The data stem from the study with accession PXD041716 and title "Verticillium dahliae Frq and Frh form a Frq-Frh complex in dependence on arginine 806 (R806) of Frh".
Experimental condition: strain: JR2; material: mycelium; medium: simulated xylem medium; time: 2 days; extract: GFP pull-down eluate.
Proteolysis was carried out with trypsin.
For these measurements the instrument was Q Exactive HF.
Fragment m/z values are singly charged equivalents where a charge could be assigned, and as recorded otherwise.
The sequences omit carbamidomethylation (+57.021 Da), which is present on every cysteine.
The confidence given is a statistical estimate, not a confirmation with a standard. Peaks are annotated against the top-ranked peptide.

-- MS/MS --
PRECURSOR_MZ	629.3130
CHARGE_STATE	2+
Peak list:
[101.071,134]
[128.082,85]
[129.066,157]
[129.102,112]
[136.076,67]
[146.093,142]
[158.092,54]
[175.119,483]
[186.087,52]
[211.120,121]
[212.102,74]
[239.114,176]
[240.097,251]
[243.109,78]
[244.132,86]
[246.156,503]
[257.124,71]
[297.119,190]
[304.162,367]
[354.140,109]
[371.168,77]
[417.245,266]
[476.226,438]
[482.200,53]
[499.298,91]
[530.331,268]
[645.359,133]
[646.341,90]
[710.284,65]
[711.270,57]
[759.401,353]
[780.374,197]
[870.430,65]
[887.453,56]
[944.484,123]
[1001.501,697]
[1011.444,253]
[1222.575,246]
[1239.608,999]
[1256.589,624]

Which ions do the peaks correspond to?
175.12 (y1 +R); 304.16 (y2 +E); 417.25 (y3 +I); 530.33 (y4 +L); 645.36 (y5 +D); 759.40 (y6 +N); 887.45 (y7 +Q); 944.48 (y8 +G); 1001.50 (y9 +G); 257.12 (b2 +QQ); 371.17 (b4 +GG); 158.09 (y1-NH3); 870.43 (y7-NH3); 239.11 (b2-H2O); 240.10 (b2-NH3); 297.12 (b3-NH3); 354.14 (b4-NH3); 482.20 (b5-NH3); 710.28 (b7-H2O); 711.27 (b7-NH3); 101.07 (a1); 186.09 (internal-QG); 243.11 (internal-QN)

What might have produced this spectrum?
QQGGQNDLIER
Reliability: 0.99
Also possible: none

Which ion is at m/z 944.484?
mz=944.484; ion=y8; description=the last 8 residues (GQNDLIER), charge 1+

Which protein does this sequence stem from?
Adenylosuccinate lyase (BJF96_g2823, A0AA44WLV3), residues 414 to 424 (other genes whose proteins hold it: 1).

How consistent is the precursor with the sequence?
The calculated m/z comes out at 629.3127, for an error of +0.4 ppm.